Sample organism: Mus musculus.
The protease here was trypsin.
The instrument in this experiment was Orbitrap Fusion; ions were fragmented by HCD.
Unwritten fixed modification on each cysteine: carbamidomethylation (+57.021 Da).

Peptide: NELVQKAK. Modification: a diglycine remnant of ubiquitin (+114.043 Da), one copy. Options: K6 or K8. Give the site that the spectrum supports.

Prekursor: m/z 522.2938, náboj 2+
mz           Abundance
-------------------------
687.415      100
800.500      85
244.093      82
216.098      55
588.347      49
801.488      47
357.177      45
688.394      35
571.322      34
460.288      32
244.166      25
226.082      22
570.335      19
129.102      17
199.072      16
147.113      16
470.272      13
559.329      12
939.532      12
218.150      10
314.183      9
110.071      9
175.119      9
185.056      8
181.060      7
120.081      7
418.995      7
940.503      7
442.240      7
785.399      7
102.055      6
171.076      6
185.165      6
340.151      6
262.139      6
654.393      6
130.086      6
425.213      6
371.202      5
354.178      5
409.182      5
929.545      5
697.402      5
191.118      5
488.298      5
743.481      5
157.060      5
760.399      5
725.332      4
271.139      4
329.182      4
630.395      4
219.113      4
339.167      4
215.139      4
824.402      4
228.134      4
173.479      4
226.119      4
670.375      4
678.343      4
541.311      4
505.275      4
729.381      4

For y1 at 147.113 and y2 at 218.150, K6 gives a match and placement on K8 gives none. The residue carrying it is K6: NELVQK(gg)AK.

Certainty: confident
Assignments: 102.06 (Imm-E); 129.10 (y1-18); 130.09 (y1-17); 147.11 (y1); 216.10 (a2); 218.15 (y2); 226.08 (b2-18); 228.13 (internal VQ); 244.09 (b2); 314.18 (internal K(gg)A); 329.18 (a3); 339.17 (b3-18); 340.15 (b3-17); 357.18 (b3); 371.20 (internal QK(gg)); 442.24 (internal QK(gg)A); 460.29 (y3); 470.27 (internal VQK(gg)); 541.31 (internal VQK(gg)A); 570.34 (y4-18); 571.32 (y4-17); 588.35 (y4); 687.42 (y5); 800.50 (y6); 929.55 (y7)